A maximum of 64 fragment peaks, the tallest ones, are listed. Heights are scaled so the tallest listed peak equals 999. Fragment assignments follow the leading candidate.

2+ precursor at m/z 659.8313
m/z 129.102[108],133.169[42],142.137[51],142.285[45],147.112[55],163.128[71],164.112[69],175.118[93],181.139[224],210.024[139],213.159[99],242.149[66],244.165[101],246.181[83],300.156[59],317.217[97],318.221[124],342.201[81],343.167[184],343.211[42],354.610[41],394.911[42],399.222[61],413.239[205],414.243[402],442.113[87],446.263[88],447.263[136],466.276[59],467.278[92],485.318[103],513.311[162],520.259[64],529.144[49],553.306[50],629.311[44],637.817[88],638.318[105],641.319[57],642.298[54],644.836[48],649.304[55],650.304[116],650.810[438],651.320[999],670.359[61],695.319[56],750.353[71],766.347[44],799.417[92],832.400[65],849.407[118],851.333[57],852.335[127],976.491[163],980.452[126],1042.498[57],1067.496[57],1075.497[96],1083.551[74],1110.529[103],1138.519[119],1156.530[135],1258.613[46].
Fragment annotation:
- y1-H2O, 163.128
- y1-NH3, 164.112
- y1, 181.139
- b4, 520.259
- b5, 649.304
- prec-NH3^2+, 651.320
- y6, 670.359
- b6, 750.353
- y7, 799.417
- b7-NH3, 832.400
- b7, 849.407
- b8, 980.452
- y9, 1042.498
- b9, 1067.496
- a10, 1110.529
- b10, 1138.519
- y10, 1156.530
Call: R(+6)NNEETVMSAR(+6)
Certainty: confident, 99%
Molecular formula: C38[13C]12H87N19O20S
Mass error: -1.3 ppm
Share of listed intensity explained: 35%
Bond coverage: 9 of 10
Species: Homo sapiens

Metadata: The analysed material came from Homo sapiens. Experimental condition: strain: HEK293T; material: cells; extract: FLAG pull-down of PP7-tagged RNA. The peptides result from digestion with trypsin. The measurements used Orbitrap Fusion as the mass spectrometer and HCD for fragmentation.